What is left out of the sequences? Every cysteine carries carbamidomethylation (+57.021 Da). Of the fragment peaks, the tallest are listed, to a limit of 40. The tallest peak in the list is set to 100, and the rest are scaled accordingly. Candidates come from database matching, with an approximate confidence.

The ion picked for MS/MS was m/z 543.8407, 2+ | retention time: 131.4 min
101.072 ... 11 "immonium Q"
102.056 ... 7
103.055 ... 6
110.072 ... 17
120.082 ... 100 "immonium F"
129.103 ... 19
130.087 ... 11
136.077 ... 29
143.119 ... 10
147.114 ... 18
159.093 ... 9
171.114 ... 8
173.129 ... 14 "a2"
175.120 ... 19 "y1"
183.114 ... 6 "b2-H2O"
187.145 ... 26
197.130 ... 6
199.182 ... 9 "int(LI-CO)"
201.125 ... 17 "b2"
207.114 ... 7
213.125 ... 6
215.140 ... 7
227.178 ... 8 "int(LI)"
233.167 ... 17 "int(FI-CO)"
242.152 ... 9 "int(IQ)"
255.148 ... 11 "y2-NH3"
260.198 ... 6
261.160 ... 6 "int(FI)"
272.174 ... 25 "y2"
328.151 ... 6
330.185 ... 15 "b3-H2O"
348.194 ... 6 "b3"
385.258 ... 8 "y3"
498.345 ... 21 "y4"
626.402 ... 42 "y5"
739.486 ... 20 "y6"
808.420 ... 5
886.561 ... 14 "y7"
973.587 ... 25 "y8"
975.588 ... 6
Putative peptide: ISFIQLIPR
Reliability: 99%
Theoretical neutral mass: 1085.6597 Da
Explained intensity: 66%
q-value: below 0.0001
Protein: Uncharacterized protein (CAALFM_C102410CA, A0A1D8PCS2)
Location: 52-60
Taxon: Candida albicans
Neutral mass: 1085.667 Da

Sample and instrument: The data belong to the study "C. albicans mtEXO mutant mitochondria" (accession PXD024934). Species of origin: Candida albicans. Experimental condition: material: isolated mitochondria; extract: FASP trypsin digest. Proteins were digested with trypsin. Fragmentation by HCD; spectra measured on LTQ Orbitrap Elite.